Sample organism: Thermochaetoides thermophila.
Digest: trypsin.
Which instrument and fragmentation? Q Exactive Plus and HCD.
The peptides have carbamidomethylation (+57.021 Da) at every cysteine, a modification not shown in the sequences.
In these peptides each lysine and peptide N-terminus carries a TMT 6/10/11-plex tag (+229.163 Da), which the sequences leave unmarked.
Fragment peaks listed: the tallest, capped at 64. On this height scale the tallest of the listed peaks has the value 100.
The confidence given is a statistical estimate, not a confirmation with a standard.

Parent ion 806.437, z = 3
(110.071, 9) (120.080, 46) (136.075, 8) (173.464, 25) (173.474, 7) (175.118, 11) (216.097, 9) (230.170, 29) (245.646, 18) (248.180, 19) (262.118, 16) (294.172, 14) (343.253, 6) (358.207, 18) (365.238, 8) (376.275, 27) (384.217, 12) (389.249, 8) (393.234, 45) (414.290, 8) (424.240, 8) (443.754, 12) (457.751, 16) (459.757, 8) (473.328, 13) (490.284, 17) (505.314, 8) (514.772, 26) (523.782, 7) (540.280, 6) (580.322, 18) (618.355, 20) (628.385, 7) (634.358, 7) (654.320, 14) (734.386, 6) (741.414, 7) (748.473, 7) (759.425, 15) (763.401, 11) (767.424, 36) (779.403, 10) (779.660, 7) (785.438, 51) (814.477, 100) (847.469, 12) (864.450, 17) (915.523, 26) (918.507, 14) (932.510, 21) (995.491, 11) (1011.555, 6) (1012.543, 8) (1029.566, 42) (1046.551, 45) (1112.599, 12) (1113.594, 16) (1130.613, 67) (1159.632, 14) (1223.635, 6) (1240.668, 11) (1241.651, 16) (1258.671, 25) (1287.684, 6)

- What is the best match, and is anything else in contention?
  YPPPTFNLQTNTPVTQLTR (confident)

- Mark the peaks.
  814.48 -> y7; 1130.61 -> y10; 785.44 -> b5; 120.08 -> imm. F; 393.23 -> b1; 1046.55 -> b7; 1029.57 -> y9; 767.42 -> b5-18; 230.17 -> intact tag; 915.52 -> y8; 1258.67 -> y11; 932.51 -> b6; 618.36 -> y5; 490.28 -> b2; 262.12 -> int FN; 1241.65 -> y11-17; 1113.59 -> y10-17; 1159.63 -> b8; 654.32 -> int PPPTFN; 1112.60 -> y10-18; 1240.67 -> y11-18; 175.12 -> y1; 216.10 -> int TN; 365.24 -> a1; 1012.54 -> y9-17; 136.08 -> imm. Y; 389.25 -> y3; 1011.56 -> y9-18; 1287.68 -> b9; 540.28 -> int PPPTF

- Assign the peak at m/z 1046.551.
  Peak m/z 1046.551 -> b7: the first 7 residues (YPPPTFN), charge 1+.